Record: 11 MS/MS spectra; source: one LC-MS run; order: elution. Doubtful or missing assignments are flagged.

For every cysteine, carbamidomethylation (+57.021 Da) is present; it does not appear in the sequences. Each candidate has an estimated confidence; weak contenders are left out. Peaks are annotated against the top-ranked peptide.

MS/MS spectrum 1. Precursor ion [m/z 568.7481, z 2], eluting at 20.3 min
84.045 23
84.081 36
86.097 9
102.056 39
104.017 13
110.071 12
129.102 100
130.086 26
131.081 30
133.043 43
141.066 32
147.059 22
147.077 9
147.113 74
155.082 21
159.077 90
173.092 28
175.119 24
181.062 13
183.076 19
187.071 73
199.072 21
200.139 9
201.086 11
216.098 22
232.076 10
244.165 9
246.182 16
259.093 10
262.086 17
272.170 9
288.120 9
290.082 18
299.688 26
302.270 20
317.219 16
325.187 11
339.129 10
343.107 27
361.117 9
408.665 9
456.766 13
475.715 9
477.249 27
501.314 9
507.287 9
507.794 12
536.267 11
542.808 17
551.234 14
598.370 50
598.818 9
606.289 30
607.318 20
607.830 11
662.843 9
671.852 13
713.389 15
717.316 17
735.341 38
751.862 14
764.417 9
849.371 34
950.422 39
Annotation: immonium E-H2O 84.045 | immonium K-NH3 84.081 | immonium E 102.056 | y1-H2O+ 129.102 | y1-NH3+ 130.086 | immonium C(cam) 133.043 | y1+ 147.113 | a2+ 159.077 | b2+ 187.071 | y2+ 246.182 | b3+ 288.120 | y3+ 317.219 | internal ECA-H2O 343.107 | internal ECA 361.117 | y8++ 475.715 | y4+ 477.249 | y5+ 606.289 | y6-H2O+ 717.316 | y6+ 735.341 | y7+ 849.371 | y8+ 950.422
Peptide: GETNEECAVK
P(correct): 99%
Could also be: none
Monoisotopic mass: 1135.4816 Da; Mass error: +0.1 ppm; From protein: glyceraldehyde-3-phosphate dehydrogenase (phosphorylating) (TPI/GAP, D7FP79)

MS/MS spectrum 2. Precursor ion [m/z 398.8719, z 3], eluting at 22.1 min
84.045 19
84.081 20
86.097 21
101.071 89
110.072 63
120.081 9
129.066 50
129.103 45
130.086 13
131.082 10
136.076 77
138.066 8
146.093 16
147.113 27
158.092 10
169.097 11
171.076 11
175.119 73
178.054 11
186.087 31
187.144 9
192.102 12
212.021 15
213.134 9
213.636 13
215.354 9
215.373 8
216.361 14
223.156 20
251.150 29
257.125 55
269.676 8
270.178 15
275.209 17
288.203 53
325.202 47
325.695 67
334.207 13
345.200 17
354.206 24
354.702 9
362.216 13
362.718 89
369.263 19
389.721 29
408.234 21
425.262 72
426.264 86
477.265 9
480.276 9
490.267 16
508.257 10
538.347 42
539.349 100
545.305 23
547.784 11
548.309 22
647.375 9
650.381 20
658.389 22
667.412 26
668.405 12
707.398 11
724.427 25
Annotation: immonium K-NH3 84.081 | y1-H2O+ 129.103 | y1-NH3+ 130.086 | immonium Y 136.076 | y1+ 147.113 | y2+ 275.209 | y8++ 408.234 | y4+ 477.265 | y5+ 548.309 | y6+ 647.375
Peptide: YTDPAVASDKK
P(correct): 90%
Could also be: none
Monoisotopic mass: 1193.5928 Da; Mass error: +0.9 ppm; From protein: Molecular chaperones HSP70/HSC70, HSP70 superfamily (HSP, D7FZN2)

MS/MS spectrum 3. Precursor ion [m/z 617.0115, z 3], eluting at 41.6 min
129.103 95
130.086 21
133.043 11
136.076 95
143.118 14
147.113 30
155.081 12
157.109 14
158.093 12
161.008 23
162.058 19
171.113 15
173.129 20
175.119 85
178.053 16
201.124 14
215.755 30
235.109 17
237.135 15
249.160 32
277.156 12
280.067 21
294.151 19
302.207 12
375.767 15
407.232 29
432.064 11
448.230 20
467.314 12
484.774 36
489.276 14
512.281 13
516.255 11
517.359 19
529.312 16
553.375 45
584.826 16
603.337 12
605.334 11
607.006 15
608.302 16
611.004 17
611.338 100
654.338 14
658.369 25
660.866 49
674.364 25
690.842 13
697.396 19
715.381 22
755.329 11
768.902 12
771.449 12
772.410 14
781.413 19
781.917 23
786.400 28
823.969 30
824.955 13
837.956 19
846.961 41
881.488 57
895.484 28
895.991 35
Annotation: y1-H2O+ 157.109 | y1-NH3+ 158.093 | y1+ 175.119 | b4+ 448.230 | b9++ 484.774 | y5-NH3+ 512.281 | y5+ 529.312 | p-H2O+++ 611.004 | p-NH3+++ 611.338 | b6+ 658.369 | b13++ 660.866 | y7+ 697.396 | b7+ 715.381 | b16-H2O++ 772.410 | b16++ 781.413 | b16++ iso1 781.917 | b17++ 837.956 | y17++ 846.961 | y9+ 881.488
Peptide: RGSFPLGPRPSPAPGSLR
P(correct): 99%
Could also be: none
Monoisotopic mass: 1848.0118 Da; Mass error: +0.4 ppm; From protein: Similar to Uncharacterized protein conserved in bacteria with a cystatin-like fold (Esi_0027_0133, D7FUF9)

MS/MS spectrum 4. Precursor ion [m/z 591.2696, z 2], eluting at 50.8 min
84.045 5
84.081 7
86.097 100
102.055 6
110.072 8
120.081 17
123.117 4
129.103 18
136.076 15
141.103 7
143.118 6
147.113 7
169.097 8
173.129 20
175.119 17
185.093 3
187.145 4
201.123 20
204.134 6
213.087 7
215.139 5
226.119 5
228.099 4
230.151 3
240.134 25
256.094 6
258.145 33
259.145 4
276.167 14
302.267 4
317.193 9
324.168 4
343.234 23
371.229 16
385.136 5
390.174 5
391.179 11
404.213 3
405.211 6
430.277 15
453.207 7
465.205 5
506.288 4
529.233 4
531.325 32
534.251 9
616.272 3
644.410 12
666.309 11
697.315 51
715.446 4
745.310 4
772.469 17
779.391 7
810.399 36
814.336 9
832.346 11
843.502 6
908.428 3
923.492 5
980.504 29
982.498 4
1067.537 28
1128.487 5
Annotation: immonium E-H2O 84.045 | immonium K-NH3 84.081 | immonium L/I 86.097 | immonium E 102.055 | immonium F 120.081 | y1-H2O+ 129.103 | y1+ 147.113 | y2+ 204.134 | b3-H2O+ 256.094 | b4-H2O+ 385.136 | y4+ 404.213 | y6+ 666.309 | y7+ 779.391 | y8+ 908.428
Peptide: DGTEIFDAEGK
P(correct): 99%
Could also be: none
Monoisotopic mass: 1180.5248 Da; Mass error: -0.1 ppm; From protein: Aminomethyltransferase (Esi_0046_0033, D7G1U3)
Probably mixed in: ISGLIYEETR, charge 2, m/z 590.81; its peaks: y1+ 175.119 | b2+ 201.123 | b3+ 258.145 | y2+ 276.167 | b4+ 371.229 | y3+ 405.211 | y4+ 534.251 | y5+ 697.315 | y6+ 810.399 | y8+ 980.504 | y9+ 1067.537

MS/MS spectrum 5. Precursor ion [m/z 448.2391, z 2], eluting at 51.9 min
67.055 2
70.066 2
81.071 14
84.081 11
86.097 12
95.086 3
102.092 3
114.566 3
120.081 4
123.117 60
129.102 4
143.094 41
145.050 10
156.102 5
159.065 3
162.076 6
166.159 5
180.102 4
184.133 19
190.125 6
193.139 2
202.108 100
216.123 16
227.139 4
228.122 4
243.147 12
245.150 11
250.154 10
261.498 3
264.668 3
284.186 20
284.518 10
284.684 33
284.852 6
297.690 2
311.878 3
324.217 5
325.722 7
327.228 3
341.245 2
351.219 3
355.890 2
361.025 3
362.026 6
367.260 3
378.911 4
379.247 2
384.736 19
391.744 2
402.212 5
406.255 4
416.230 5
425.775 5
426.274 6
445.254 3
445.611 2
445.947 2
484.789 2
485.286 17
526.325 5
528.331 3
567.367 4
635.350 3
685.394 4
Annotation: immonium L/I 86.097 | immonium F 120.081 | y5+ 635.350
Peptide: IM[+15.9949]LEFAR
P(correct): 60%
Could also be: none

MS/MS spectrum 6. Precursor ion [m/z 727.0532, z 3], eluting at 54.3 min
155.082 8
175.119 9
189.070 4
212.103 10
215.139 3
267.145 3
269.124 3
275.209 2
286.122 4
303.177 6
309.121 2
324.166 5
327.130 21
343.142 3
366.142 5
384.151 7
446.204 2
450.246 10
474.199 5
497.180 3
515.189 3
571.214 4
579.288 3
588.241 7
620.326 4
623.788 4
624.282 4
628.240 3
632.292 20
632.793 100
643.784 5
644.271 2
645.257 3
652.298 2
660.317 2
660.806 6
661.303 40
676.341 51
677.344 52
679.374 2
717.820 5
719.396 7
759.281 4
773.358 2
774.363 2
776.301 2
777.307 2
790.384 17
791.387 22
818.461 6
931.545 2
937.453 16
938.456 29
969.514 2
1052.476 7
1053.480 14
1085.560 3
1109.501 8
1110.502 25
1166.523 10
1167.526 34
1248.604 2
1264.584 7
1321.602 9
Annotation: a2+ 215.139 | y2+ 275.209 | y5+ 620.326 | y6+ 719.396 | y7+ 818.461 | y8+ 931.545 | b11+ 1085.560 | b12+ 1248.604
Peptide: ELAEGIKGDATYLVVTEDKK
P(correct): 90%
Could also be: none
Monoisotopic mass: 2178.1420 Da; Mass error: -1.9 ppm; From protein: plastoquinol--plastocyanin reductase (PETC, D7FL45)
Probably mixed in: MGPGGDFNPEFQR, charge 2, m/z 726.32; its peaks: y1+ 175.119 | b2+ 189.070 | b3+ 286.122 | y2+ 303.177 | b4+ 343.142 | y3+ 450.246 | y4+ 579.288 | y5+ 676.341 | b8+ 776.301 | y6+ 790.384 | y7+ 937.453 | y8+ 1052.476 | y9+ 1109.501 | y10+ 1166.523

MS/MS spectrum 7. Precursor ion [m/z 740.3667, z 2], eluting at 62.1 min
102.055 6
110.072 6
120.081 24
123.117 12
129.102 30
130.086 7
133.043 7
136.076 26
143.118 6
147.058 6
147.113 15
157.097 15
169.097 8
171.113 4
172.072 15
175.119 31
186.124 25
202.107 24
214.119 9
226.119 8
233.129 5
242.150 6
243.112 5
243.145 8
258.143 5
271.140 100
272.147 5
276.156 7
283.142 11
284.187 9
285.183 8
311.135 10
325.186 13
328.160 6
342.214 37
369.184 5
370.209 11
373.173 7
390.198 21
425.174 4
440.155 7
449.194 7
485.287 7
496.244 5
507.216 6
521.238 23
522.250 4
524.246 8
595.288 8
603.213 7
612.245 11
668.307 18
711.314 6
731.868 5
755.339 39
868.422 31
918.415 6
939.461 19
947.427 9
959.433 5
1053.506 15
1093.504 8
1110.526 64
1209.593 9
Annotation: immonium E 102.055 | immonium F 120.081 | a2+ 129.102 | y1-NH3+ 130.086 | y1+ 147.113 | b2+ 157.097 | internal GN 172.072 | internal NV-CO 186.124 | internal NV 214.119 | a3+ 243.145 | y2-H2O+ 258.143 | b3+ 271.140 | y2+ 276.156 | internal GNVG 328.160 | a4+ 342.214 | b4+ 370.209 | y3-NH3+ 373.173 | y3+ 390.198 | y4+ 521.238 | b6-NH3+ 524.246 | b7-NH3+ 595.288 | y5+ 668.307 | y6+ 755.339 | y7+ 868.422 | y8+ 939.461 | y9+ 1053.506 | y10-NH3+ 1093.504 | y10+ 1110.526 | y11+ 1209.593
Peptide: VGNVGNALSFMNEK
P(correct): 99%
Could also be: none
Monoisotopic mass: 1478.7188 Da; Mass error: +0.1 ppm; From protein: RNA helicase (Esi_0186_0022, D8LH21)

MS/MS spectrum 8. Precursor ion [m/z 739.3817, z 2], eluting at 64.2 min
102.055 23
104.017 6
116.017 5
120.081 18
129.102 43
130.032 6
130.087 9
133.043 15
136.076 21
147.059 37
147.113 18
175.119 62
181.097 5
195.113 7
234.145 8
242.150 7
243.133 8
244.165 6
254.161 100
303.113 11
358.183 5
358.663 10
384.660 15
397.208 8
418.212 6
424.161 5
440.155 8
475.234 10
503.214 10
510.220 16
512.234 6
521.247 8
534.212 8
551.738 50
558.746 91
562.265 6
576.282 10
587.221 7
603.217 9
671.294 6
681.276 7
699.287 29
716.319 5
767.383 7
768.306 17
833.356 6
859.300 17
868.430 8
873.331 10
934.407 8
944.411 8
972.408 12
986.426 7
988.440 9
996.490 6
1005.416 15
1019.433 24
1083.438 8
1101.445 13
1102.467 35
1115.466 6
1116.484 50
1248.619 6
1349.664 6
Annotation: immonium E 102.055 | immonium F 120.081 | y1-H2O+ 129.102 | y1-NH3+ 130.087 | immonium Y 136.076 | y1+ 147.113 | y2+ 234.145 | y3+ 397.208 | y4+ 512.234 | y10+ 1248.619 | y11+ 1349.664
Peptide: KTFIEYAIDYSK
P(correct): 90%
Could also be: none
Monoisotopic mass: 1476.7500 Da; Mass error: -0.8 ppm; From protein: Enoyl-(Acyl carrier protein) reductase (Esi_0036_0144, D8LLF7)

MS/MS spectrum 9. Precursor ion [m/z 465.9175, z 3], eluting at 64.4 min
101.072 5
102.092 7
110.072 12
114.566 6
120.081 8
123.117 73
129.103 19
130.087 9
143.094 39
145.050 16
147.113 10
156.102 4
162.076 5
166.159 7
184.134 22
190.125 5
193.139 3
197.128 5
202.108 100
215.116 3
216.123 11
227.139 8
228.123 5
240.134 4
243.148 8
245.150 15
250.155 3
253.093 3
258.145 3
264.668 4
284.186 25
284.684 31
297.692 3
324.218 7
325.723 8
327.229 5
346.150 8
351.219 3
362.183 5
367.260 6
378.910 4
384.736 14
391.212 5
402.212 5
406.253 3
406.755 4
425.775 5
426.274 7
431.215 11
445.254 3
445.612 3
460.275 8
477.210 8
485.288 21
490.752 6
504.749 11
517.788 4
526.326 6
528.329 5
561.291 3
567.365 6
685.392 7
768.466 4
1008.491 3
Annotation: immonium Q 101.072 | immonium H 110.072 | immonium F 120.081 | y1-H2O+ 129.103 | y1-NH3+ 130.087 | y1+ 147.113 | a2+ 197.128 | y2-NH3+ 258.145 | b3+ 362.183 | y9+++ 391.212 | b7++ 431.215 | y7++ 460.275 | b4+ 477.210 | b8++ 504.749 | y8++ 517.788 | b9++ 561.291 | b8+ 1008.491
Peptide: [-17.0265]-QIHDIRDFLQK
P(correct): 90%
Could also be: none
Monoisotopic mass: 1394.7306 Da; Mass error: +0.0 ppm; From protein: 60S ribosomal protein L38 (Esi_0164_0030, D7FM71)

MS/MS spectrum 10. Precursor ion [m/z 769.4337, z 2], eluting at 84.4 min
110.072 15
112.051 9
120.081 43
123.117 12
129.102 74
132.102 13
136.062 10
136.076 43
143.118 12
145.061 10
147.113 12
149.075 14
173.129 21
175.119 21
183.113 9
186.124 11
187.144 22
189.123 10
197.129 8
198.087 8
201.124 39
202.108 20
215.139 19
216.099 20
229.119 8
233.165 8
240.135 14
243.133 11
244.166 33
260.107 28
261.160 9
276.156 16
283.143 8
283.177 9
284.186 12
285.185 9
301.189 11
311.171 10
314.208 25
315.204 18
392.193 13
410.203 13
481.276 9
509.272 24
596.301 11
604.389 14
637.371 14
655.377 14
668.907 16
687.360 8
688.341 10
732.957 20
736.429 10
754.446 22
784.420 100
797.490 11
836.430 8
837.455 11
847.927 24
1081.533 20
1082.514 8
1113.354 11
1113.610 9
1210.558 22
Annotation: y1+ 132.102 | a2+ 173.129 | b2-H2O+ 183.113 | y2+ 189.123 | b2+ 201.124 | y3+ 276.156 | internal GGVP 311.171 | b3+ 314.208 | internal PPGSA 410.203 | internal PPGSAV 509.272 | b8-H2O+ 637.371 | b8+ 655.377 | b9-H2O+ 736.429 | b9+ 754.446 | y9+ 784.420
Peptide: TVLLGGGGVPPGSAVSGL
P(correct): 90%
Could also be: none
Monoisotopic mass: 1536.8512 Da; Mass error: +1.1 ppm; From protein: tRNA-binding domain-containing protein (Esi_0092_0047, D7G8W1)
Probably mixed in: AGSLEDEFDFLAPK, charge 2, m/z 769.87; its peaks: y1+ 147.113 | b3+ 216.099 | y2+ 244.166 | y3+ 315.204 | y7+ 837.455 | y10+ 1210.558

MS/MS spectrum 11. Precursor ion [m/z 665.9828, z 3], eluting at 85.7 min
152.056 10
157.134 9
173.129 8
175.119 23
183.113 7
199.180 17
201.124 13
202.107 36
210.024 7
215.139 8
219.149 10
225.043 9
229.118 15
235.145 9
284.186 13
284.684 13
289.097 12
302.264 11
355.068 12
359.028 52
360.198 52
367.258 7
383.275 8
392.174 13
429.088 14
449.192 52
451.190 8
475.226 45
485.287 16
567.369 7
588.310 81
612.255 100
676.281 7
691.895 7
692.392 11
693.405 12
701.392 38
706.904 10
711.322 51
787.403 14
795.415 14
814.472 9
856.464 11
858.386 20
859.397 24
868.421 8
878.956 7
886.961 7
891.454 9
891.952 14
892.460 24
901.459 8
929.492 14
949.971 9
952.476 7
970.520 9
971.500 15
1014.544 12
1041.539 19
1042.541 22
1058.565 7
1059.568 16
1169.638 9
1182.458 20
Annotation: y1+ 175.119 | y3+ 360.198 | y4+ 475.226 | y5+ 588.310 | y6+ 701.392 | y7+ 814.472 | y8+ 929.492 | y9-H2O+ 1042.541 | b11+ 1182.458
Peptide: YDGTVEVDGMDLILDGQR
P(correct): 90%
Could also be: none
Monoisotopic mass: 1994.9255 Da; Mass error: +0.5 ppm; From protein: Glyceraldehyde-3-phosphate dehydrogenase (GAP, D7FSU9)

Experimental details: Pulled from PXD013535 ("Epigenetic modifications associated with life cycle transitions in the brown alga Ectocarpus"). Derived from Ectocarpus siliculosus. Conditions of this sample: strain: Ec32; material: histones from isolated nuclei; extract: acid-extracted histones, SDS-PAGE gel band, protease digest. The digest was prepared with trypsin. Run on Q Exactive HF-X, fragmented with HCD.